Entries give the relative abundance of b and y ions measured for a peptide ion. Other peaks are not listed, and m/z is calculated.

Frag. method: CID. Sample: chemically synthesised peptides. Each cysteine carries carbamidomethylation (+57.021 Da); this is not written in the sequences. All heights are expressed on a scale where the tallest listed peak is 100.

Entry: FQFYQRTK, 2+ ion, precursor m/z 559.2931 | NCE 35
248.160 4 y2
276.134 50 b2
404.262 12 y3
421.730 15 y6²⁺
423.203 15 b3
486.240 13 b7²⁺
532.320 21 y4
586.266 2 b4
695.383 39 y5
714.325 5 b5
842.452 100 y6
870.426 6 b6
970.510 2 y7
971.473 6 b7

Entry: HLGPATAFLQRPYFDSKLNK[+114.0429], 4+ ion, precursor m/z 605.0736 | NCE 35
244.645 1 y3²⁺
251.150 8 b2
261.156 11 y1
273.484 1 y6³⁺
289.158 3 b6²⁺
308.172 2 b3
324.677 5 b7²⁺
352.208 7 y5²⁺
375.199 6 y2
376.861 1 y8³⁺
398.211 17 b8²⁺
405.224 2 b4
409.722 3 y6²⁺
430.575 1 b12³⁺
454.753 17 b9²⁺
461.246 1 y10³⁺
476.262 12 b5
483.256 3 y7²⁺
484.930 5 b13³⁺
488.283 8 y3
503.932 7 y11³⁺
518.782 6 b10²⁺
533.953 9 b14³⁺
541.626 11 y12³⁺
564.788 3 y8²⁺
572.295 22 b15³⁺
577.309 84 b6
590.649 100 y13³⁺
596.833 47 b11²⁺
613.314 56 y9²⁺
616.378 5 y4
645.359 1 b12²⁺
648.346 58 b7
671.690 3 y16³⁺
681.699 9 b18³⁺
691.365 29 y10²⁺
703.410 11 y5
719.713 30 b19³⁺
723.048 23 y18³⁺
726.891 28 b13²⁺
755.394 45 y11²⁺
760.743 5 y19³⁺
795.415 33 b8
800.425 11 b14²⁺
811.936 96 y12²⁺
818.437 10 y6
857.939 21 b15²⁺
885.470 37 y13²⁺
901.455 3 b16²⁺
908.499 3 b9
920.989 13 y14²⁺
965.505 3 y7
971.513 2 y15²⁺
1225.621 1 y9

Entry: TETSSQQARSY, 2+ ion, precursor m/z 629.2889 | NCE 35
231.098 30 b2
269.113 39 y2
332.145 16 b3
376.688 4 y6²⁺
425.214 57 y3
495.236 23 b9²⁺
496.251 68 y4
506.209 14 b5
514.244 62 y9²⁺
538.752 93 b10²⁺
578.765 5 y10²⁺
624.310 23 y5
634.268 11 b6
752.369 38 y6
762.326 20 b7
833.364 30 b8
839.401 54 y7
926.433 30 y8
989.465 79 b9
1027.480 100 y9
1076.497 4 b10

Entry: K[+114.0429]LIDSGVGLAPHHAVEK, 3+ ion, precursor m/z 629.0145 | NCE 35
235.160 2 b3²⁺
276.155 2 y2
292.674 1 b4²⁺
336.190 2 b5²⁺
356.229 13 b2
360.693 6 y6²⁺
375.224 1 y3
409.219 15 y7²⁺
442.745 5 b8²⁺
444.738 7 y8²⁺
446.261 5 y4
469.313 13 b3
499.287 8 b9²⁺
501.280 4 y9²⁺
529.791 9 y10²⁺
534.806 4 b10²⁺
579.325 4 y11²⁺
583.320 7 y5
584.340 11 b4
607.836 12 y12²⁺
651.862 19 b12²⁺
671.372 6 b5
708.865 34 y14²⁺
720.379 4 y6
728.394 3 b6
755.910 4 b14²⁺
765.407 100 y15²⁺
805.444 11 b15²⁺
817.432 43 y7
821.949 6 y16²⁺
827.462 7 b7
869.965 12 b16²⁺
884.484 13 b8
888.469 8 y8
997.568 4 b9
1001.553 1 y9
1058.574 3 y10
1068.605 7 b10

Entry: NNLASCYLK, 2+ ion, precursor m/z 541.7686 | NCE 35
229.093 34 b2
260.197 3 y2
342.177 53 b3
371.184 1 y6²⁺
413.214 13 b4
423.260 4 y3
427.726 4 y7²⁺
484.747 12 y8²⁺
500.246 3 b5
583.291 9 y4
660.277 5 b6
670.323 48 y5
741.360 100 y6
823.340 2 b7
854.444 42 y7
936.424 6 b8

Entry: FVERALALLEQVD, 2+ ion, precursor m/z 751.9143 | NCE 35
233.113 3 y2
361.172 5 y3
490.214 18 y4
507.311 3 b9²⁺
532.288 3 b4
564.325 2 y10²⁺
571.832 14 b10²⁺
603.298 41 y5
628.846 36 y11²⁺
635.861 48 b11²⁺
678.380 1 y12²⁺
685.396 100 b12²⁺
716.409 41 b6
787.420 44 y7
900.504 71 y8
971.541 1 y9
1013.614 70 b9
1127.642 2 y10
1142.657 21 b10
1256.684 3 y11
1270.715 13 b11

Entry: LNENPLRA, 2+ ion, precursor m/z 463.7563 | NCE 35
228.134 46 b2
228.650 5 y4²⁺
246.156 20 y2
350.193 3 y6²⁺
357.177 24 b3
359.240 5 y3
407.214 15 y7²⁺
419.233 100 b7²⁺
456.293 95 y4
471.220 9 b4
568.273 2 b5
570.336 50 y5
681.357 7 b6
699.378 84 y6
813.421 11 y7
837.458 1 b7

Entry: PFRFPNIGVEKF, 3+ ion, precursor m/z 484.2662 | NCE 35
166.086 16 y1
201.118 1 b3²⁺
212.116 2 y3²⁺
245.128 2 b2
261.650 2 y4²⁺
274.653 2 b4²⁺
290.160 2 y5²⁺
294.181 6 y2
323.179 3 b5²⁺
346.703 9 y6²⁺
380.200 60 b6²⁺
401.230 16 b3
403.724 3 y7²⁺
423.224 32 y3
436.742 29 b7²⁺
452.250 10 y8²⁺
465.253 14 b8²⁺
514.787 16 b9²⁺
522.292 13 y4
525.785 1 y9²⁺
548.298 7 b4
579.314 100 y5
603.835 15 y10²⁺
643.356 73 b11²⁺
645.351 7 b5
677.369 23 y11²⁺
692.398 16 y6
759.394 27 b6
806.441 2 y7
872.478 5 b7
929.499 5 b8
1028.568 4 b9
1157.610 4 b10

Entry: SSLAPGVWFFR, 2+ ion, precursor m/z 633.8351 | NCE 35
288.155 12 b3
322.187 2 y2
359.193 27 b4
454.742 22 y7²⁺
456.245 1 b5
469.256 4 y3
490.261 12 y8²⁺
546.803 6 y9²⁺
612.335 10 b7
655.335 13 y4
754.404 1 y5
798.414 3 b8
811.425 3 y6
908.478 100 y7
945.483 1 b9
979.515 8 y8
1092.599 2 y9

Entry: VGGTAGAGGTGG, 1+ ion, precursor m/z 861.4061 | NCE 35
348.151 3 y5
419.188 28 y6
443.225 6 b6
514.262 31 b7
571.283 14 b8
628.305 17 b9
648.295 17 y9
705.316 100 y10
729.353 31 b10
786.374 22 b11

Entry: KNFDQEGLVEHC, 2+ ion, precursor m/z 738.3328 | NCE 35
243.145 4 b2
316.107 36 y2
390.214 5 b3
410.185 2 b7²⁺
445.150 21 y3
505.241 63 b4
516.261 2 b9²⁺
543.730 2 y9²⁺
544.218 40 y4
580.783 2 b10²⁺
617.264 5 y10²⁺
633.299 6 b5
649.312 100 b11²⁺
657.302 13 y5
674.285 10 y11²⁺
714.324 57 y6
762.342 21 b6
819.363 4 b7
843.367 26 y7
932.447 34 b8
971.425 45 y8
1031.516 64 b9
1086.452 31 y9
1160.558 80 b10
1233.521 33 y10
1297.617 16 b11
1347.563 54 y11